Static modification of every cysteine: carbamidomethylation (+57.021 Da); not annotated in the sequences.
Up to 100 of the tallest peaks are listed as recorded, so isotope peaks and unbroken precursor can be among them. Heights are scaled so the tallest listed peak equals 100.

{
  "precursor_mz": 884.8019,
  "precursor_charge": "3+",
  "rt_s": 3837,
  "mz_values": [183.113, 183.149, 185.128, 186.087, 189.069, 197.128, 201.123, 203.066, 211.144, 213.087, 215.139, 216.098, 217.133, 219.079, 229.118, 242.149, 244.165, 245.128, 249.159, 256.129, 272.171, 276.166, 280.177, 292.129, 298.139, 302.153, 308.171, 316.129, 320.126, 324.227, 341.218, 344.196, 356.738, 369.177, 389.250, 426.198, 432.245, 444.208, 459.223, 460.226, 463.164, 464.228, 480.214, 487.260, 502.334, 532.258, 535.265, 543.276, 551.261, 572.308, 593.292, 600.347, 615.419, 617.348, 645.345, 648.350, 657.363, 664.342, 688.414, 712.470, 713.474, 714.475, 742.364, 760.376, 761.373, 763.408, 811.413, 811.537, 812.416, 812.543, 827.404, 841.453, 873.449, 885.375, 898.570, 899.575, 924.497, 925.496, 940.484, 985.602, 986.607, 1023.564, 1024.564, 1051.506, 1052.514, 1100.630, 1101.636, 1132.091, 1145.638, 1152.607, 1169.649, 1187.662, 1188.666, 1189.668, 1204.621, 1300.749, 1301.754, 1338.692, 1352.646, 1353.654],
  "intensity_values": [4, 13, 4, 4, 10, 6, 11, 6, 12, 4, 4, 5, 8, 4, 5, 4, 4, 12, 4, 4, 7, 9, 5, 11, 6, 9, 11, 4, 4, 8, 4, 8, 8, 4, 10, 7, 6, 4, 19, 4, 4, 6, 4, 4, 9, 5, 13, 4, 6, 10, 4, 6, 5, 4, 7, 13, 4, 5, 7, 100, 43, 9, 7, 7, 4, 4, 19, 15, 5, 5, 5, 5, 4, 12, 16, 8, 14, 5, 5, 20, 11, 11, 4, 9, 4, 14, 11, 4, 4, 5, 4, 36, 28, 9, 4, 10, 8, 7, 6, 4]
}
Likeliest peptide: MGIPFVDLSTYQISDSSVPLLITR (very high)
Modifications: none
Formula: C120H194N28O37S
Intensity explained: 66%
Bonds covered: 16 of 23
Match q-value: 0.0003
Measured neutral mass: 2651.384 Da
Stretches of unproven order: M1-G2, P4-V6, S9-Q12, T23-R24
Explained peaks:
276.17 y2
389.25 y3
502.33 y4
615.42 y5
712.47 y6
356.74 y6^2
811.54 y7
898.57 y8
985.60 y9
1100.63 y10
1187.66 y11
1300.75 y12
189.07 b2
302.15 b3
645.35 b6
760.38 b7
873.45 b8
1352.65 b12
1169.65 y11-H2O
742.36 b7-H2O
617.35 a6
183.11 int(LS-H2O)
183.15 int(IP-CO)
197.13 int(VP)
201.12 int(LS)
203.07 int(SD)
211.14 int(IP)
215.14 int(IT)
217.13 int(PF-CO)
229.12 int(DL)
242.15 int(QI)
245.13 int(PF)
292.13 int(YQ)
324.23 int(PLL)
344.20 int(PFV)
444.21 int(QISD)
459.22 int(PFVD)
572.31 int(PFVDL)
460.23 int(PFVD) M+1
713.47 y6 M+1
714.48 y6 M+2
761.37 b7 M+1
812.54 y7 M+1
899.58 y8 M+1
986.61 y9 M+1
1101.64 y10 M+1
1188.67 y11 M+1
1189.67 y11 M+2
1301.75 y12 M+1
1353.65 b12 M+1

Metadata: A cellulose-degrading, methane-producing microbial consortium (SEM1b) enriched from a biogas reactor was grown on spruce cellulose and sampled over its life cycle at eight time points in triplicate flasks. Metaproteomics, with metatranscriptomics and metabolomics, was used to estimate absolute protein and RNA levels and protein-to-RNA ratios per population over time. Sample conditions: organism: SEM1b microbial consortium (Ruminiclostridium thermocellum, Coprothermobacter proteolyticus, Methanothermobacter thermautotrophicus and others); material: cells from culture; medium: spruce cellulose medium; time: 18 h. Peptides were produced with trypsin as the protease. Instrument and fragmentation method: Q Exactive, HCD.